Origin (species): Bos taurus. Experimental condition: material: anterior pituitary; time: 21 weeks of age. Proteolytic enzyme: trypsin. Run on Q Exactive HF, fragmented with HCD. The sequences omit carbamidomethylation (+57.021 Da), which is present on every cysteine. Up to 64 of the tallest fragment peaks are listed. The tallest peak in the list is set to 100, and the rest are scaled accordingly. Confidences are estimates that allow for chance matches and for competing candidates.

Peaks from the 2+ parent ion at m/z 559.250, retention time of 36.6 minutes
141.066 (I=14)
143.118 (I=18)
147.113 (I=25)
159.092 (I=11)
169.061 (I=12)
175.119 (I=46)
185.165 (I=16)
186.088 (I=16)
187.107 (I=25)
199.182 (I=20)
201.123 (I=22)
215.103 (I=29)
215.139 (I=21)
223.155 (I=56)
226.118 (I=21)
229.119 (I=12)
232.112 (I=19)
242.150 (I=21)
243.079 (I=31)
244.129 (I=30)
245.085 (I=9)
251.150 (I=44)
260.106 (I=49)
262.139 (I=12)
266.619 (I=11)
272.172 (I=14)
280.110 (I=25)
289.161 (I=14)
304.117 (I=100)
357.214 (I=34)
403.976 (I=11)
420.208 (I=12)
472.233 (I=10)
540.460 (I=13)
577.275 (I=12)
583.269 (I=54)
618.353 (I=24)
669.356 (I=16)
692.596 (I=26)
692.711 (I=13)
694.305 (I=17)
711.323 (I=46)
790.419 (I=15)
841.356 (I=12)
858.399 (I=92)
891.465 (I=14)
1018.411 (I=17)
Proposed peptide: VCFQYMNR, 0.99
Mods: only the fixed ones; Chemical formula: C48H72N14O13S2; Explained intensity: 32%; Backbone bonds with an ion: 7 of 7; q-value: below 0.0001; Protein match: Protein-arginine deiminase (PADI2, A0ABI0NS39); Position in protein: 359-366; Measured neutral mass: 1116.485 Da; Residues the ladder does not order: none
Peak annotations: y1 = 175.119; a2 = 232.112; b2 = 260.106; y2 = 289.161; y3 = 420.208; y4 = 583.269; y5-NH3 = 694.305; y5 = 711.323; y6-NH3 = 841.356; y6 = 858.399; y7 = 1018.411